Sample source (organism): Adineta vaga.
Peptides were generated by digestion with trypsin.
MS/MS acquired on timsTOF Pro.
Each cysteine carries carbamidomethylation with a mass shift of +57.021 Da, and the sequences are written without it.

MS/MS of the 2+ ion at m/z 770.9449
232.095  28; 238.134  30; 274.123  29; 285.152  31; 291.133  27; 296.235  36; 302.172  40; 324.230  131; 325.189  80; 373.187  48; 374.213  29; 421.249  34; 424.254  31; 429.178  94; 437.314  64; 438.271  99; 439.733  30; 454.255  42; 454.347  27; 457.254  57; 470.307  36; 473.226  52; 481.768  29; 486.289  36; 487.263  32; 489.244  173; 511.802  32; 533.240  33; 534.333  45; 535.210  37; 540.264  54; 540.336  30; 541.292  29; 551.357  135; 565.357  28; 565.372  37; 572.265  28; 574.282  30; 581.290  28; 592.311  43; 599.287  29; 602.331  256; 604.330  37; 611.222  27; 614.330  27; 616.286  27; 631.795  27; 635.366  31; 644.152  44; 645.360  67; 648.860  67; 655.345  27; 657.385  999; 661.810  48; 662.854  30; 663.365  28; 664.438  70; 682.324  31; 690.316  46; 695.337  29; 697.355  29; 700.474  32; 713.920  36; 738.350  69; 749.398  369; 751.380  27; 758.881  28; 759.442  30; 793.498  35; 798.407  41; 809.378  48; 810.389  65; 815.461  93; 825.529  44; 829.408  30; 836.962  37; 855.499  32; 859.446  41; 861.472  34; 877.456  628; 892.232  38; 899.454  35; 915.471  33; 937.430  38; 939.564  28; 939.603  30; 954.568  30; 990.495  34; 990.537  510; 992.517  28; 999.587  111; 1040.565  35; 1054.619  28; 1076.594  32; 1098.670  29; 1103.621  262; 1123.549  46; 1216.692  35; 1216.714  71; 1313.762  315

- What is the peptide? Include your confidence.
  NLPLILQFIDQAR
Certainty: very high, 99%

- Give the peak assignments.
  - y3, 374.213
- y4, 489.244
- y5, 602.331
- y6, 749.398
- y7, 877.456
- y8, 990.537
- y9, 1103.621
- y10, 1216.714
- y11, 1313.762
- y11++, 657.385
- y12++, 713.920
- b3, 325.189
- b4, 438.271
- b5, 551.357
- b6, 664.438
- b8, 939.564
- y7-H2O, 859.446
- y8-NH3++, 487.263
- y11-NH3++, 648.860
- b4-NH3, 421.249
- b5-NH3, 534.333
- internal-LPL, 324.230
- internal-LPLI, 437.314
- internal-PLILQ, 565.372

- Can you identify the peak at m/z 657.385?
  Peak at m/z 657.385, assigned y11++: the last 11 residues (PLILQFIDQAR), charge 2+.

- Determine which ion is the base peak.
  m/z 657.385 corresponds to y11++, i.e. the last 11 residues (PLILQFIDQAR), charge 2+.